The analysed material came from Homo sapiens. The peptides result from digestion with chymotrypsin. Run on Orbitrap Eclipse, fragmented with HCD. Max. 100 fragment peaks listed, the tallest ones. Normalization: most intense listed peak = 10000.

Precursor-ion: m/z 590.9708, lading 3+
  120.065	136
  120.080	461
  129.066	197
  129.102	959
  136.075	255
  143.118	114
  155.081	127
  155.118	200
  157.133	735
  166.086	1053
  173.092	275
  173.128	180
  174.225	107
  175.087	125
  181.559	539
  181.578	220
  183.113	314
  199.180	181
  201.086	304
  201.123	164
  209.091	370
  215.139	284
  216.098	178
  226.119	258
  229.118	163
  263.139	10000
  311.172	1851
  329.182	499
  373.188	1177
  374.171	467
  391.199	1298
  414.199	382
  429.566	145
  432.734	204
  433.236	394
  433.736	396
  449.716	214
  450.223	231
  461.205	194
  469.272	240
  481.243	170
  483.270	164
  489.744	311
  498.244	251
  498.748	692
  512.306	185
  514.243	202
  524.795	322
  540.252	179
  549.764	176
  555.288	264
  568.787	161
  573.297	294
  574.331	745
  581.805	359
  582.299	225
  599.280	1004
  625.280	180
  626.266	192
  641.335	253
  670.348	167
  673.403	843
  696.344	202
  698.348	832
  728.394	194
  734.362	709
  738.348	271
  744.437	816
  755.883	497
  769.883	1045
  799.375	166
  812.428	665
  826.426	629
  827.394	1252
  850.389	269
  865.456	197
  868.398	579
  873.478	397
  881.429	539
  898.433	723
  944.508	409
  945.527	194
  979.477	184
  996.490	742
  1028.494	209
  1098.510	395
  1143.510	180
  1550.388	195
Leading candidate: SRPEEVEAEAVNRAIT
P(correct): 0.99
Modifications: none; Elemental formula: C73H123N23O28; Theoretical neutral mass: 1769.8908 Da; Mass error: -0.1 ppm; Intensity explained: 26%; Cleavages seen: 10 of 15; Protein match: Dihydropyrimidinase-related protein 2 (DPYSL2, Q16555); Organism: Homo sapiens; Measured neutral mass: 1769.891 Da; Cleavage: one end was not made by the enzyme
Peak assignments:
120.07	y1
215.14	y2-H2O
414.20	b7 2+
449.72	b8 2+
514.24	b9 2+
549.76	b10 2+
574.33	y5
599.28	b5
673.40	y6
698.35	b6
734.36	b13 2+
744.44	y7
755.88	y14-NH3 2+
769.88	b14 2+
826.43	b15 2+
827.39	b7
873.48	y8
898.43	b8
944.51	y9
1098.51	b10